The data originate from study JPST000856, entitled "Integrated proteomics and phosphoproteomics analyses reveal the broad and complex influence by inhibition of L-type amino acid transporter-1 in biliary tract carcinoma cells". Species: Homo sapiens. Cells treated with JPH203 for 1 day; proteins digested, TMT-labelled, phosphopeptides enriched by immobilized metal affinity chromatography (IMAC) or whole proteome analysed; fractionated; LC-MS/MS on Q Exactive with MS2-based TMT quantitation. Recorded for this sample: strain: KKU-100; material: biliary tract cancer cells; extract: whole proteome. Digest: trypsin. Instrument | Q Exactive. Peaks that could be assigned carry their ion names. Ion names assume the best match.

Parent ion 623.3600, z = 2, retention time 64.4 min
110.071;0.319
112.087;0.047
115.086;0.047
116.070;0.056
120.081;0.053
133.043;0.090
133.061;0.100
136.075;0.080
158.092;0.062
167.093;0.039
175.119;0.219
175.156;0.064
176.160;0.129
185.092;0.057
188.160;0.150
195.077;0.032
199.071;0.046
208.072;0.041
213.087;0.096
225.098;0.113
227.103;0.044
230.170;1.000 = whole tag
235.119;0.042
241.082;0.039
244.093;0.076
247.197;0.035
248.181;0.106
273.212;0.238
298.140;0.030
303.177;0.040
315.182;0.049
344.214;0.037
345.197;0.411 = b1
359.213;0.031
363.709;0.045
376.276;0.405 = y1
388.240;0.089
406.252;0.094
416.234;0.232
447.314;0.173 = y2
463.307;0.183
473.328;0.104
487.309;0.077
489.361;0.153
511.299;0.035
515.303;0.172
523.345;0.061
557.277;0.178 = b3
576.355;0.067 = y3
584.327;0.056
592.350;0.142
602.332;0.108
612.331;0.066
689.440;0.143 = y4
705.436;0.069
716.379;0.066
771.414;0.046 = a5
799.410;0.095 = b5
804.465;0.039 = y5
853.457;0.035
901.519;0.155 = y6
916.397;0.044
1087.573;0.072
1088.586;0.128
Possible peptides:
#1 [TMT6plex]-DPDLEAK[TMT6plex] | 99%
Elemental formula: C49[13C]8H94N10[15N]2O18; Mass error: +2.9 ppm; Explained intensity: 37%; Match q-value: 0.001; Protein: Probable ATP-dependent RNA helicase DDX49 (DDX49, Q9Y6V7); Taxon: Homo sapiens; Residues whose order the peaks leave open: none